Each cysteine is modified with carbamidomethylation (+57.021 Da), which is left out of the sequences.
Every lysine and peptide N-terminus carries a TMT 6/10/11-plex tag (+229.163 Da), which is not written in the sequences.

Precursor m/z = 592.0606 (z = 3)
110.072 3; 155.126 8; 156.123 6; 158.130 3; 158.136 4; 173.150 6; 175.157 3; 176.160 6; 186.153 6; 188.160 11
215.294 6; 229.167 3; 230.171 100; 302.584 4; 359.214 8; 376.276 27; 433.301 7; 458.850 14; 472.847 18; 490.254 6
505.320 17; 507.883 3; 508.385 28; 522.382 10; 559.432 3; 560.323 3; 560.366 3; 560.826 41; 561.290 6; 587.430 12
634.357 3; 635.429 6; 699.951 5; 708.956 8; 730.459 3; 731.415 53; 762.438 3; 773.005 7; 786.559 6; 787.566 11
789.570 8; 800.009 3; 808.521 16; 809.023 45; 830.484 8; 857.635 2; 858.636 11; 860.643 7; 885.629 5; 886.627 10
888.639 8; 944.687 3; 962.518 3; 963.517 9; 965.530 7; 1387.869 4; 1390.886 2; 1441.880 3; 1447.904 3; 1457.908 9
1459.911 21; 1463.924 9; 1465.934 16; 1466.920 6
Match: KKVPEEK
Certainty: very high, 99%
PTMs: only the fixed ones
Theoretical neutral mass: 1773.1535 Da
Cleavages seen: 6 of 6
Organism: Mus musculus
Observed mass: 1773.160 Da
Assigned peaks: [(376.276, "y1+"), (505.320, "y2+"), (634.357, "y3+"), (731.415, "y4+"), (830.484, "y5+"), (587.430, "b1+"), (944.687, "b2+"), (472.847, "b2++"), (522.382, "b3++"), (635.429, "b5++"), (699.951, "b6++"), (559.432, "a1+"), (230.171, "tag ion")]

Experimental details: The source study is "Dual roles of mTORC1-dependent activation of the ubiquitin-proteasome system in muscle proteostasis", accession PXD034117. Species: Mus musculus. Experimental condition: material: skeletal muscle. Enzymatic digestion was performed using trypsin. Instrument = Q Exactive HF.